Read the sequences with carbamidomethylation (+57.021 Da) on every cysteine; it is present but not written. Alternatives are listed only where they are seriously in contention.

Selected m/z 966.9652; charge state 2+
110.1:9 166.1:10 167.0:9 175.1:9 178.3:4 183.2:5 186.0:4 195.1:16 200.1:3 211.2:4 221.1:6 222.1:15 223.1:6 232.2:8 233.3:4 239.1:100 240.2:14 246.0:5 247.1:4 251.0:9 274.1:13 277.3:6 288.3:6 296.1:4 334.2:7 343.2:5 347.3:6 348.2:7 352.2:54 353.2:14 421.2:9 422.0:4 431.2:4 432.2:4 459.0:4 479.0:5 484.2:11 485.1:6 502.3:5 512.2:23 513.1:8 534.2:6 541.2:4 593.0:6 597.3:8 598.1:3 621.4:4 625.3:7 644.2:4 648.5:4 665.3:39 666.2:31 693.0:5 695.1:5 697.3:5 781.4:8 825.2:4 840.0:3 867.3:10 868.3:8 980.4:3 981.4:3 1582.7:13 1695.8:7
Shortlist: {"THLCIAQELSDYAAQGR": "near certain"}
Modifications: only the fixed ones | Intensity explained: 55% | Bonds covered: 11 of 16 | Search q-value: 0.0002 | Stretches of unproven order: T1-H2, A6-E8, S10-D11, A14-Q15
Identified fragments:
110.1 9 imm(H)
166.1 10 none
167.0 9 none
175.1 9 y1
178.3 4 none
183.2 5 none
186.0 4 none
195.1 16 none
200.1 3 none
211.2 4 a2
221.1 6 b2-H2O
222.1 15 b2-NH3
223.1 6 none
232.2 8 y2
233.3 4 none
239.1 100 b2
240.2 14 none
246.0 5 none
247.1 4 none
251.0 9 none
274.1 13 none
277.3 6 none
288.3 6 none
296.1 4 none
334.2 7 b3-H2O
343.2 5 y3-NH3
347.3 6 none
348.2 7 none
352.2 54 b3
353.2 14 b3 13C
421.2 9 none
422.0 4 none
431.2 4 y4
432.2 4 none
459.0 4 none
479.0 5 none
484.2 11 a4 or y5-H2O
485.1 6 none
502.3 5 y5
512.2 23 b4
513.1 8 b4 13C
534.2 6 none
541.2 4 none
593.0 6 none
597.3 8 a5
598.1 3 none
621.4 4 none
625.3 7 b5
644.2 4 none
648.5 4 none
665.3 39 y6
666.2 31 none
693.0 5 none
695.1 5 none
697.3 5 none
781.4 8 none
825.2 4 none
840.0 3 none
867.3 10 y8
868.3 8 none
980.4 3 y9
981.4 3 none
1582.7 13 none
1695.8 7 none

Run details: Enzyme used for proteolysis: trypsin. Instrument for these spectra: Orbitrap Fusion Lumos. Fragment tolerance: 0.5 m/z.